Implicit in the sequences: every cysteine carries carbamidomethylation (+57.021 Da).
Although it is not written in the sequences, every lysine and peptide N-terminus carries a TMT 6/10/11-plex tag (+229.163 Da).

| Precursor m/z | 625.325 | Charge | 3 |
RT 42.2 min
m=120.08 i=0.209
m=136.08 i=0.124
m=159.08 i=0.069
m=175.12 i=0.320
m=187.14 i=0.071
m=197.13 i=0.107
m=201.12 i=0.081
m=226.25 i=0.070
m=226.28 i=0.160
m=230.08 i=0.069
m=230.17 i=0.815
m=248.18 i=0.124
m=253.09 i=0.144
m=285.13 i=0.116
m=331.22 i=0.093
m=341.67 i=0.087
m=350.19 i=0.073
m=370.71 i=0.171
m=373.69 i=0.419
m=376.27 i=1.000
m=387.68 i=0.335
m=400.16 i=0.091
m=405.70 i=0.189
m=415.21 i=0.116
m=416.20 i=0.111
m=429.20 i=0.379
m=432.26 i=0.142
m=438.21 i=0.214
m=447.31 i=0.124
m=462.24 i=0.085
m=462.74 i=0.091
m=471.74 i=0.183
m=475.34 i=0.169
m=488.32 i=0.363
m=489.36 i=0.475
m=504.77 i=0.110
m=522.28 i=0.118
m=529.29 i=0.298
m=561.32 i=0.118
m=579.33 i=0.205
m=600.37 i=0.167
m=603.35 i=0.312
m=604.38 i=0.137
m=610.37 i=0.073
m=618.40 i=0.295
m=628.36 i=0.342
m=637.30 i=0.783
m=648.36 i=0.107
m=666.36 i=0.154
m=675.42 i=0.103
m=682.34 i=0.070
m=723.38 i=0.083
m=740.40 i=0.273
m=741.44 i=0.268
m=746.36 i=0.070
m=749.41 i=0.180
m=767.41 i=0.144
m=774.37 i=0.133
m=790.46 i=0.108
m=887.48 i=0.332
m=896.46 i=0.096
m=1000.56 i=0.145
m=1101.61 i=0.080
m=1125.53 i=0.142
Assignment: TTFSTENDMEIK
Conf.: secure, 99%
Mods: only the fixed ones; Formula: C75[13C]8H134N16[15N]2O28S; Bonds covered: 10 of 11; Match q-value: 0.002; Protein: RB1-inducible coiled-coil protein 1 (RB1CC1, Q8TDY2); Position in protein: 90-101; Organism: Homo sapiens
Interpreted peaks:
mz,ion
376.27,y1
489.36,y2
618.40,y3
331.22,b1
432.26,b2
579.33,b3
666.36,b4
767.41,b5
896.46,b6
1125.53,b8
561.32,b3-18
648.36,b4-18
749.41,b5-18
120.08,immonium F
230.17,intact tag

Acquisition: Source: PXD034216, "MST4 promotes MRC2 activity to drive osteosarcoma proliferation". Sample from Homo sapiens. Experimental condition: strain: SaOS-2; material: osteosarcoma cells; tmt mix: MST4 overexpression and empty vector control, three replicates each. Protein cleavage by trypsin. Acquisition: HCD on Orbitrap Fusion.